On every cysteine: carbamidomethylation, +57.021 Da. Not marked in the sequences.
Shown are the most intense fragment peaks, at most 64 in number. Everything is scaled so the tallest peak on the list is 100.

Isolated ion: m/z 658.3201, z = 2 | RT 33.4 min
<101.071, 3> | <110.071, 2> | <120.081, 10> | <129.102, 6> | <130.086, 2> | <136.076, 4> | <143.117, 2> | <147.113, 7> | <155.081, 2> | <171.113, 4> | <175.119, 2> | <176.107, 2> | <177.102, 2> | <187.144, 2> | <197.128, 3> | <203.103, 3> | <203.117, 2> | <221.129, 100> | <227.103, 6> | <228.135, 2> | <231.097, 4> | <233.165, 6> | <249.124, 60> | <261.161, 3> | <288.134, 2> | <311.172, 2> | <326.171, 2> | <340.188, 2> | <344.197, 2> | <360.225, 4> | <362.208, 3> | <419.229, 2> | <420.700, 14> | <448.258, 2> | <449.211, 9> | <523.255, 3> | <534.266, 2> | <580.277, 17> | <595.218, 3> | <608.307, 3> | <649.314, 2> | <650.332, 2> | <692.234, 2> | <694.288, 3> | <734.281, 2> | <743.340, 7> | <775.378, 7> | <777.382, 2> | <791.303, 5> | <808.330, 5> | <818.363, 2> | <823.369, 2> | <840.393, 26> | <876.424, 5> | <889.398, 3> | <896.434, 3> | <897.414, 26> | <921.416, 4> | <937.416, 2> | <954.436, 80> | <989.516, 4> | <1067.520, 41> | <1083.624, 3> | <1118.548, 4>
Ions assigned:
147.113,y1
360.225,y3
523.255,y4
580.277,y5
743.340,y6
840.393,y7
420.700,y7++
897.414,y8
449.211,y8++
954.436,y9
1067.520,y10
534.266,y10++
249.124,b2
362.208,b3
419.229,b4
129.102,y1-H2O
130.086,y1-NH3
823.369,y7-NH3
937.416,y9-NH3
344.197,b3-H2O
775.378,b8-H2O
221.129,a2
649.314,precursor-H2O++
143.117,LG-CO internal
155.081,GP internal
171.113,LG internal
228.135,LGG internal
233.165,FL-CO internal
261.161,FL internal
595.218,PYGM(+31.99)N internal
694.288,PYGM(+31.99)NV internal
120.081,imm(F)
136.076,imm(Y)
What it could be:
1. TFLGGPYGM(+31.99)NVK, probability 90%
Mods: dioxidation on M9; Molecular formula: C59H90N14O18S; Monoisotopic mass: 1314.6278 Da; Intensity explained: 84%; Bond coverage: 9 of 11; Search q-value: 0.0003; Order not fixed by the main ion series: T1-F2, N10-V11

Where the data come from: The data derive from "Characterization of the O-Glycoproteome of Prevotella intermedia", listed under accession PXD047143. Origin (species): Prevotella intermedia ATCC 25611 = DSM 20706. Protease for the digest: trypsin. Source instrument: Orbitrap Fusion Lumos.